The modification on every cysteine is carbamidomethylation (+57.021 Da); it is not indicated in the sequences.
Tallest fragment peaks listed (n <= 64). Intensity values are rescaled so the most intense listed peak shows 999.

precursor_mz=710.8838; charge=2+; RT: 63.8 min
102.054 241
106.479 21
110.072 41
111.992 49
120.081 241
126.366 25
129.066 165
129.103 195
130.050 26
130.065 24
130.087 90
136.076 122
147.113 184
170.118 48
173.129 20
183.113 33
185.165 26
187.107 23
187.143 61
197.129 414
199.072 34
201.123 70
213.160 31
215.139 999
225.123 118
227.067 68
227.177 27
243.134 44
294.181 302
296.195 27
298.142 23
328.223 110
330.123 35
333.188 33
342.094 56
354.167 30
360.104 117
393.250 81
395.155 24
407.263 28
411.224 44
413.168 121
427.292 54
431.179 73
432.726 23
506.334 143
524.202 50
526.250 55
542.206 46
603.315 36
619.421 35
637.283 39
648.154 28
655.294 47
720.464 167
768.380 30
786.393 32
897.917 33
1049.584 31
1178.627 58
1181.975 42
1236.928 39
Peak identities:
a(1) 102.05
imm(F) 120.08
y(1)-H2O 129.10
y(1)-NH3 130.09
y(1) 147.11
int VT-CO 173.13
int VT-H2O 183.11
int LV-CO 185.17
int VT 201.12
int LV 213.16
a(2) 215.14
b(2)-H2O 225.12
int IL 227.18
b(2) 243.13
y(2) 294.18
int TIL 328.22
int EDD-H2O 342.09
b(3)-H2O 354.17
int EDD 360.10
y(3) 393.25
int VTIL 427.29
int DDVT 431.18
y(4) 506.33
y(5) 619.42
y(6) 720.46
y(9) 1049.58
y(10) 1178.63
Possible sequences: {"EIEDDVTILVFK": "almost certain, 99%"}
Modified residues: none | Elemental formula: C65H105N13O22 | Precursor mass error: +2.3 ppm | Cleavages seen: 8 of 11 | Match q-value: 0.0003 | Protein match: Sigma factor regulatory protein (TPE_0741, S5ZKZ1) | Residues: 695-706 | Observed mass: 1419.753 Da | Stretches of unproven order: E1-I2, D4-V6

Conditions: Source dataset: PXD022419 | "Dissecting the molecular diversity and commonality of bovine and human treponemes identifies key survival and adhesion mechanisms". Proteins were subjected to digestion with trypsin. MS instrument: Q Exactive.